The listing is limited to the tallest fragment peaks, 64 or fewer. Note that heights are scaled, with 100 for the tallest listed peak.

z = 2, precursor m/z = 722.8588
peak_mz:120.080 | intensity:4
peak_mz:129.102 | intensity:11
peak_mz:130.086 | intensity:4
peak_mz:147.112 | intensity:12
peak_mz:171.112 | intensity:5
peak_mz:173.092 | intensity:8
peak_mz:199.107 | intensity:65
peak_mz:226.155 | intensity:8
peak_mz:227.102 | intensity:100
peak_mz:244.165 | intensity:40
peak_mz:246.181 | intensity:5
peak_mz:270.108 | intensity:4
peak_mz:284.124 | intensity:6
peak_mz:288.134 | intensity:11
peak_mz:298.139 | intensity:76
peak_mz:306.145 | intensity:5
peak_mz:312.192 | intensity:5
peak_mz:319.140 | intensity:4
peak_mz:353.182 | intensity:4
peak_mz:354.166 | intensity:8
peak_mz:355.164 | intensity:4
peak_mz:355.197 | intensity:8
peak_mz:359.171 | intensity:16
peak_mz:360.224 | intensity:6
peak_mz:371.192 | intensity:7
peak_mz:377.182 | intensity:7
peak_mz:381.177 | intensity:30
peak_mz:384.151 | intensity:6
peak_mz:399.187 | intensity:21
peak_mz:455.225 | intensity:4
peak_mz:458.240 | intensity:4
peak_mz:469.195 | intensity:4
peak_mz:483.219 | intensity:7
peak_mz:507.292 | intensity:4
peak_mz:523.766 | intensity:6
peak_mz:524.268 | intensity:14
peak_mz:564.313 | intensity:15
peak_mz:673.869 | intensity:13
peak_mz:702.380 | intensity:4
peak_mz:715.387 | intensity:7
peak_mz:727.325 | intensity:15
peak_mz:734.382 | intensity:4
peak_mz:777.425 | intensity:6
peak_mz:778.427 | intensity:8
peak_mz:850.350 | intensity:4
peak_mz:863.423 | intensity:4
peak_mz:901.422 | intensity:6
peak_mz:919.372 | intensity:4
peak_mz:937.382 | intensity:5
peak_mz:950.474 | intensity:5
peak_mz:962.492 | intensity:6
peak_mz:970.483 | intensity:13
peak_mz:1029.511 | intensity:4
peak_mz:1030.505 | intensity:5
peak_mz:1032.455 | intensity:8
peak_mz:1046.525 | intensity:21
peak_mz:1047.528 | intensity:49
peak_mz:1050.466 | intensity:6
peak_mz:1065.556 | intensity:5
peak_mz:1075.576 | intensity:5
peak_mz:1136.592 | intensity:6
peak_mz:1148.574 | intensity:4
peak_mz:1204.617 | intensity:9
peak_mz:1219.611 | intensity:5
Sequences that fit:
* PEATPGDNVGFNVK 0.99
Mods: none | Chemical formula: C63H97N17O22 | Matched intensity: 54% | Neutral mass: 1443.703 Da | Peptide ends: one end was not made by the enzyme | Residues the ladder does not order: P1-E2, P5-D7, N8-V9
What each peak is:
227.102 → b2
298.139 → b3
199.107 → a2
381.177 → b4-H2O
399.187 → b4
1046.525 → y10
564.313 → y5
147.112 → y1
129.102 → y1-H2O
173.092 → int. AT
371.192 → a4
483.219 → int. PGDNV
360.224 → y3
777.425 → y7
523.766 → y10(2+)
384.151 → int. PGDN
246.181 → y2
120.080 → Imm-F
270.108 → int. PGD
130.086 → y1-NH3
507.292 → y4
319.140 → int. GFN

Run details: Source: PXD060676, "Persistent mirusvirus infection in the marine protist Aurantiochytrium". The study asks whether two mirusvirus-like genomic elements in the marine protist Aurantiochytrium limacinum, an episome (AurliV-1) and a chromosomal integrant (AurliV-2), are expressed and produce virions. Proteomes of cells grown in standard medium and under starvation were compared by label-free DDA and DIA LC-MS/MS to detect and quantify viral proteins. Conditions of this sample: organism: Aurantiochytrium limacinum; strain: ATCC MYA-1381. The protease here was trypsin. Instrument: Orbitrap Fusion Lumos; fragmentation: HCD.